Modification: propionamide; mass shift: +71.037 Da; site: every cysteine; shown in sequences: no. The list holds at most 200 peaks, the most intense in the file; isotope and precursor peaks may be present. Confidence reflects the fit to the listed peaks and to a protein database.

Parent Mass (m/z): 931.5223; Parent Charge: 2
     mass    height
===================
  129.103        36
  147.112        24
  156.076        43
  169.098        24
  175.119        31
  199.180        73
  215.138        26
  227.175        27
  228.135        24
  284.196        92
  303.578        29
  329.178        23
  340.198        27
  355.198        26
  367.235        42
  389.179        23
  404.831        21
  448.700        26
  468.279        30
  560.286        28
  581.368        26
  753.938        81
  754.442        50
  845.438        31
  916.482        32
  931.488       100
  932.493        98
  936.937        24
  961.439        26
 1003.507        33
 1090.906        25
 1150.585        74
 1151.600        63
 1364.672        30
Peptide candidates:
- LIGLTTIFSATALGYLAH, 99%
Modified residues: none; Elemental formula: C88H140N20O24; Monoisotopic mass: 1861.0349 Da; Explained intensity: 37%
Peak assignments: y1+ +H at 156.08; y3+ +LA at 340.20; y5+ +GY at 560.29; y8+ +TAL at 845.44; y9+ +A at 916.48; y10+ +S at 1003.51; y11+ +F at 1150.59; b2+ +LI at 227.18; b3+ +G at 284.20; b6-H2O+ at 581.37; a2+ at 199.18; LT internal at 215.14

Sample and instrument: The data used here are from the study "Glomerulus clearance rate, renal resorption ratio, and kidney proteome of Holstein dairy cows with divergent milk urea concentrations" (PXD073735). The sample was obtained from Bos taurus. Sample conditions: strain: German Holstein; material: kidney cortex and medulla; medium: total mixed ration, 15% crude protein. Protein cleavage by trypsin. MS instrument: Q Exactive HF.